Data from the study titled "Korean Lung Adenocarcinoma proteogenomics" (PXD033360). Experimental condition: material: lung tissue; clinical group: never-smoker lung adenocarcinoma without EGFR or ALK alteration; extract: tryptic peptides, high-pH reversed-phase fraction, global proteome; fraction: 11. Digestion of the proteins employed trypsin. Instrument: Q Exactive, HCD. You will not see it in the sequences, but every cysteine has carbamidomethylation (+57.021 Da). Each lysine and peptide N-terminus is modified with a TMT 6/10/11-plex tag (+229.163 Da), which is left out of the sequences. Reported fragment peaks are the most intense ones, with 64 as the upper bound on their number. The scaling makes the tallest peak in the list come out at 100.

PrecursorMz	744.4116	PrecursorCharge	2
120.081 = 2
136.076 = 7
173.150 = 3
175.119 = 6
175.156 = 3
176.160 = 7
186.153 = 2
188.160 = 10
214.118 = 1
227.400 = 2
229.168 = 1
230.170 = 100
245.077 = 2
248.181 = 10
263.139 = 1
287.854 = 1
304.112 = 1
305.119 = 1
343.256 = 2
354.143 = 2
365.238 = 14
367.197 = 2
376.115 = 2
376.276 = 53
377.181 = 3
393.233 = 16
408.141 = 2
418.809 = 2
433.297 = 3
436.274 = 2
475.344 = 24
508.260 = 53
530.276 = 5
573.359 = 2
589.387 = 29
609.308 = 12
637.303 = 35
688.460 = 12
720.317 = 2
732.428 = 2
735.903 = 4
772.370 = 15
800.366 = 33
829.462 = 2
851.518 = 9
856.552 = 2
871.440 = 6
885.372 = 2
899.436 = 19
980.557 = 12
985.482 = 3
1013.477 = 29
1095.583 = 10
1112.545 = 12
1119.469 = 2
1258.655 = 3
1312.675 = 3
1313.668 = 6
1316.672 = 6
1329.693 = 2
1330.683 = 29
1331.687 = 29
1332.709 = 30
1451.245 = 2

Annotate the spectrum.
mz,ion
230.170,cleaved tag
376.276,y1
508.260,b2
637.303,b3
800.366,b4
589.387,y3
1013.477,b6
475.344,y2
899.436,b5
393.233,b1
772.370,a4
365.238,a1
1112.545,b7
688.460,y4
609.308,a3
980.557,y6
1095.583,y7
851.518,y5
136.076,Y immonium
871.440,a5
735.903,precursor-NH3^2
985.482,a6
377.181,internal YVN
245.077,internal DE
408.141,internal DEY
263.139,internal YV
214.118,internal VN

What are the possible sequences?
YDEYVNVK
Confidence in the match: almost certain
Alternatives: -